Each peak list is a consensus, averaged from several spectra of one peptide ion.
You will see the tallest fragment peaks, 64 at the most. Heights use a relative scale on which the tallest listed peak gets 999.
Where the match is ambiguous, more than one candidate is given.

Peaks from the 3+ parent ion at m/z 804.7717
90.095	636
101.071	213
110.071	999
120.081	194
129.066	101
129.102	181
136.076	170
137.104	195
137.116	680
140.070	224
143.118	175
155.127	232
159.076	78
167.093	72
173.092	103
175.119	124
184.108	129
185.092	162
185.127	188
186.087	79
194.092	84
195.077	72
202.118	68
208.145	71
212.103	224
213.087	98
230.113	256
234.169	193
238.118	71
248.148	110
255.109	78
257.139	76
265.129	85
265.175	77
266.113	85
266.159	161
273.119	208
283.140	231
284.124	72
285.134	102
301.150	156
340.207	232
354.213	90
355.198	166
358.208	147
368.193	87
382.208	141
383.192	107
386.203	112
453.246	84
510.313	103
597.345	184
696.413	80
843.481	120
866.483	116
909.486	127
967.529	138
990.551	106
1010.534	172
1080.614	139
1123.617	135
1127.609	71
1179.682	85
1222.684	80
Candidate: QTAVAPK[Label:13C(6)15N(2)]ETITHHFFVSGIGQK[Label:13C(6)15N(2)]
Reliability: 0.90
Not ruled out: nothing close
Modified residues: a heavy SILAC label on K7 and a heavy SILAC label on K22
Molecular formula: C97[13C]12H170N26[15N]4O31
Share of listed intensity explained: 47%
Cleavages seen: 10 of 21
Species: Escherichia coli
Order not shown by the fragments: Q1-T2, V4-H12, G18-I19, G20-Q21
Peak labels: 155.127 y1 | 340.207 y3 | 510.313 y5 | 597.345 y6 | 696.413 y7 | 843.481 y8 | 990.551 y9 | 1127.609 y10 | 230.113 b2 | 301.150 b3 | 137.116 y1-H2O | 265.175 y2-H2O | 266.159 y2-NH3 | 212.103 b2-H2O | 213.087 b2-NH3 | 283.140 b3-H2O | 284.124 b3-NH3 | 382.208 b4-H2O | 383.192 b4-NH3 | 453.246 b5-H2O | 101.071 a1 | 202.118 a2 | 110.071 immonium H | 120.081 immonium F

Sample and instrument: Derived from Escherichia coli. Fragmentation | HCD.